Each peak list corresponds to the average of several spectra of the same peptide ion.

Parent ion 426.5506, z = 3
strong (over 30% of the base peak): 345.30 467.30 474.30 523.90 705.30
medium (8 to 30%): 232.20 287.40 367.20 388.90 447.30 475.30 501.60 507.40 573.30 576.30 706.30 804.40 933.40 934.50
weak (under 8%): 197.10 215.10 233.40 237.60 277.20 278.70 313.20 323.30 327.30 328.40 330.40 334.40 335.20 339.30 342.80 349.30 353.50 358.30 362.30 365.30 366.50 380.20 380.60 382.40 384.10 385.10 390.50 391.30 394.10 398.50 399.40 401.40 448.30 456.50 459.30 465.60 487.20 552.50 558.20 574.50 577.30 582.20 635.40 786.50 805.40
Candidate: FGEIEEVELGR
Estimated probability: 99%
Elemental formula: C56H88N14O20
Intensity explained: 66%
Protein match: Dihydrolipoyllysine-residue acetyltransferase component of pyruvate dehydrogenase complex (aceF, P06959)
Protein's organism: Escherichia coli
Residues the ladder does not order: F1-I4, G10-R11
Annotated peaks: 232.20 [y_2]; 345.30 [y_3]; 474.30 [y_4]; 573.30 [y_5]; 287.40 [y_5++]; 447.30 [b_4]; 576.30 [b_5]; 705.30 [b_6]; 804.40 [b_7]; 933.40 [b_8]; 467.30 [b_8++]; 523.90 [b_9++]; 215.10 [y_2-NH3]; 448.30 [b_4 13C]; 475.30 [y_4 13C]; 577.30 [b_5 13C]; 706.30 [b_6 13C]; 805.40 [b_7 13C]; 934.50 [b_8 13C]

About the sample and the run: The material is from Escherichia coli. The fragments were produced by CID. Fragments were measured at unit resolution, so match them within 0.5 m/z.